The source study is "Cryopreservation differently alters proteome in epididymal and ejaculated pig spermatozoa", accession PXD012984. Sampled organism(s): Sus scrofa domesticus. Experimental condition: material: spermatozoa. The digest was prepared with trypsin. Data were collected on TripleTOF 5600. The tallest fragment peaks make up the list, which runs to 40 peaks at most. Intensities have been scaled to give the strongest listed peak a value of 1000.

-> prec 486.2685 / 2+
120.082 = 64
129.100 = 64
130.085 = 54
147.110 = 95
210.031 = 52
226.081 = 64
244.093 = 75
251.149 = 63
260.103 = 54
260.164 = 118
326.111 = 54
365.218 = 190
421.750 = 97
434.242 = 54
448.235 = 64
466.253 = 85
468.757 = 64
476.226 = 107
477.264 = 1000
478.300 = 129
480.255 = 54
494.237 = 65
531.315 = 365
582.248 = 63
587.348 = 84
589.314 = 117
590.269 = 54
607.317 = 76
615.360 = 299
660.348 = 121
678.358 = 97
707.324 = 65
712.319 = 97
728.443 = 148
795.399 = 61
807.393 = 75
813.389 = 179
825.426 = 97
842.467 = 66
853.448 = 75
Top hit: ENLHLAFK (almost certain)
PTMs: none
Monoisotopic mass: 970.5236 Da
Cleavages seen: 7 of 7
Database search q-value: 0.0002
Protein: Radial spoke head 14 homolog (RSPH14, F1RLS7)
Protein positions: 126-133
Precursor neutral mass: 970.522 Da
Peak assignments: F immonium at 120.08; y1-18 at 129.10; y1-17 at 130.09; y1 at 147.11; b2-18 at 226.08; b2 at 244.09; internal-LH at 251.15; y3 at 365.22; y7^2 at 421.75; b4-18 at 476.23; precursor-18^2 at 477.26; y4 at 478.30; b4 at 494.24; b5-18 at 589.31; b5 at 607.32; y5 at 615.36; b6-18 at 660.35; b6 at 678.36; y6 at 728.44; b7 at 825.43